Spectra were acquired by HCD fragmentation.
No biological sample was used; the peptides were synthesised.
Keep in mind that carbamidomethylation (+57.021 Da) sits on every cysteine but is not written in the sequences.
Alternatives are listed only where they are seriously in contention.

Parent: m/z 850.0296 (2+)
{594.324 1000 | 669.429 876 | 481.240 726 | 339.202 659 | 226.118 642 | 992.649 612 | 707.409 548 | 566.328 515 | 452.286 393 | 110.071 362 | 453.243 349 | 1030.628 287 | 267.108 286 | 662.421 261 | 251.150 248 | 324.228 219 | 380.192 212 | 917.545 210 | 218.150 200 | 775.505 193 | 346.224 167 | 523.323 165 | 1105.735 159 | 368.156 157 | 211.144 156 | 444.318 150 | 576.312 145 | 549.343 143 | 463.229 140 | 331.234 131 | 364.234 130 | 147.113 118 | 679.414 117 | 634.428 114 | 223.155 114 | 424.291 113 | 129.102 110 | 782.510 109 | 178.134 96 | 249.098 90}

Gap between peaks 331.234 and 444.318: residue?
The observed gap, 113.084, agrees with the residue mass of leucine or isoleucine (L/I), 113.084.

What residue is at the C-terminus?
Lysine [K].

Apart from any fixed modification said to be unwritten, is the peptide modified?
No, none to report.

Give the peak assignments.
- 147.11: y1+
- 218.15: y2+
- 331.23: y3+
- 444.32: y4+
- 669.43: y6+
- 782.51: y7+
- 992.65: y9+
- 1105.74: y10+
- 481.24: b4+
- 594.32: b5+
- 707.41: b6+
- 917.55: b8+
- 1030.63: b9+
- 129.10: y1-H2O+
- 463.23: b4-H2O+
- 576.31: b5-H2O+
- 453.24: a4+
- 566.33: a5+
- 679.41: a6+
- 211.14: IP internal
- 223.16: HL-CO internal
- 226.12: PQ internal
- 249.10: EH-H2O internal
- 251.15: HL internal
- 267.11: EH internal
- 324.23: LIP internal
- 339.20: LPQ internal
- 364.23: HLI internal
- 368.16: TEH internal
- 380.19: EHL internal
- 452.29: LLPQ internal
- 523.32: PQLLA internal
- 549.34: PLLPQ internal
- 662.42: PLLPQL internal
- 110.07: imm. H

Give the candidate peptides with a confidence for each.
LTEHLIPLLPQLLAK, very high, 99%

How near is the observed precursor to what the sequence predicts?
The calculated m/z equals 850.0295; accordingly, the error equals +0.2 ppm.

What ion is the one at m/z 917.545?
m/z 917.545 is labelled b8+, which refers to the first 8 residues (LTEHLIPL), charge 1+.

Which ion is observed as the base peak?
m/z 594.324 is b5+: the first 5 residues (LTEHL), charge 1+.

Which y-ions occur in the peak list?
y1, y2, y3, y4, y6, y7, y9 and y10.